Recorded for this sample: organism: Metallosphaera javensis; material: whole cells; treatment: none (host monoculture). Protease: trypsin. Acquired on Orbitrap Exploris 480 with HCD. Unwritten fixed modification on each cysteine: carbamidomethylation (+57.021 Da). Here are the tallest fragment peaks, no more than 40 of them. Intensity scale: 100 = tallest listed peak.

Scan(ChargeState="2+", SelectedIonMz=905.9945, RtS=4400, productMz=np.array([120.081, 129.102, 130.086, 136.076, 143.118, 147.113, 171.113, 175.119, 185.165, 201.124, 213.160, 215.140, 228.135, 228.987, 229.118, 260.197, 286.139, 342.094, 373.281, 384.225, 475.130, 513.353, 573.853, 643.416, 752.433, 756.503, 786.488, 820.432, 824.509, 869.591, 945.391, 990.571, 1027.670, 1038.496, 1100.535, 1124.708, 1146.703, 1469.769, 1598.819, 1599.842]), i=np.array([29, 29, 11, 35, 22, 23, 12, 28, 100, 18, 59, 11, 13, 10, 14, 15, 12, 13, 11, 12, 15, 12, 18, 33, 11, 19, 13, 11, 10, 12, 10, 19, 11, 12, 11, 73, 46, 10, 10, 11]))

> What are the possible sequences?
LVEDDDPGTLIGNVILK (prob. 99%)

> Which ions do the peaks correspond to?
147.113 y1; 260.197 y2; 373.281 y3; 643.416 y6; 756.503 y7; 869.591 y8; 1124.708 y11; 1469.769 y14; 1598.819 y15; 213.160 b2; 129.102 y1-H2O; 130.086 y1-NH3; 185.165 a2; 143.118 internal IG-CO; 171.113 internal IG; 201.124 internal VE-CO; 215.140 internal TL; 229.118 internal VE; 384.225 internal IGNV; 475.130 internal EDDD

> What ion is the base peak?
The ion a2 gives the peak at m/z 185.165; it corresponds to the first 2 residues (LV), charge 1+, minus CO.